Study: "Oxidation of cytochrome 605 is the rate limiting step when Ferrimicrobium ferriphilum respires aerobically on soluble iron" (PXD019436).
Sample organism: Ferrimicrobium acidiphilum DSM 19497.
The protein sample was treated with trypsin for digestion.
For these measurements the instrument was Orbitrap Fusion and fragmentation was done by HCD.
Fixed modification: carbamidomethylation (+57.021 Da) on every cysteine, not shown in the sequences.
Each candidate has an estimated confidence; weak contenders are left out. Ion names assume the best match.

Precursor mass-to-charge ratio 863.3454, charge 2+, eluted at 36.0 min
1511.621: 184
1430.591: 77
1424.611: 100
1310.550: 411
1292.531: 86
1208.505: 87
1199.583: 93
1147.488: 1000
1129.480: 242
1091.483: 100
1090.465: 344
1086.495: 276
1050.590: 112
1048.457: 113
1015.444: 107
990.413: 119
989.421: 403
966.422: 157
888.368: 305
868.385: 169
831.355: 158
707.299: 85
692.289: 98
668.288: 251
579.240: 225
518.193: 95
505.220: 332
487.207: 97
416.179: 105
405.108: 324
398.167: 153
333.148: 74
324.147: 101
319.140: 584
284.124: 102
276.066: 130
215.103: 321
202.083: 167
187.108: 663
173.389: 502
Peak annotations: 692.289 y6 | 1048.457 y9 | 1208.505 y10 | 276.066 b2 | 405.108 b3 | 518.193 b4 | 1430.591 b12
Interpretation: CDELCGIWHGAMYN, probability 85%
Modified residues: only the fixed ones | Elemental formula: C73H104N20O23S3 | Mass error: +1.0 ppm | Matched intensity: 10% | Cleavages seen: 6 of 13 | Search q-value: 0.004 | From protein: cytochrome-c oxidase (ctaC2, A0A0D8FR91) | Position in protein: 233-246 | Protein's organism: Ferrimicrobium acidiphilum | Cleavage: one end was not made by the enzyme | Stretches of unproven order: C1-D2, G6-W8, H9-M12, Y13-N14